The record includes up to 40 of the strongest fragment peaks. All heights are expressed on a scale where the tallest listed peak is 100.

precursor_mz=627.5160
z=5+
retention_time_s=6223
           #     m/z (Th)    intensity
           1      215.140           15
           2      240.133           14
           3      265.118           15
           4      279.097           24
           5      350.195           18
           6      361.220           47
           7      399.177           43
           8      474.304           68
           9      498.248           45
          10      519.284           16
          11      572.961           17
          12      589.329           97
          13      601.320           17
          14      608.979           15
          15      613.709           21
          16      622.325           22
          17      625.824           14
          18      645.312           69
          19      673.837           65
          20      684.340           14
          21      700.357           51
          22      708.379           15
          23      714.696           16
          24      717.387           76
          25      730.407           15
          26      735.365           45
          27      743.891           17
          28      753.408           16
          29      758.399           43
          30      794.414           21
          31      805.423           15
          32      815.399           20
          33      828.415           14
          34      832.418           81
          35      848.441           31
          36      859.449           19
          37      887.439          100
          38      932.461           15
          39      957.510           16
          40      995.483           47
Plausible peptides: {"APAVGQFWHVTDLHLDPTYHITDDRTK": 0.90}
Monoisotopic mass: 3132.5417 Da | Mass error: +0.6 ppm | Share of listed intensity explained: 16% | Protein match: Cyclic GMP-AMP phosphodiesterase SMPDL3A (Smpdl3a, P70158) | Observed mass: 3132.544 Da | Order taken from the database: A1-A3, G5-D12, L13-D16, P17-H20, T22-D23, D24-K27
Annotated peaks: 240.13 [b3] | 519.28 [y4] | 608.98 [y15^3+] | 673.84 [y11^2+] | 735.37 [y6] | 828.42 [b15-NH3^2+] | 848.44 [y7] | 932.46 [y23^3+]

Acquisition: Sample species: Mus musculus. Protease used: trypsin. Mass spectrometer Orbitrap Exploris 480, fragmentation HCD.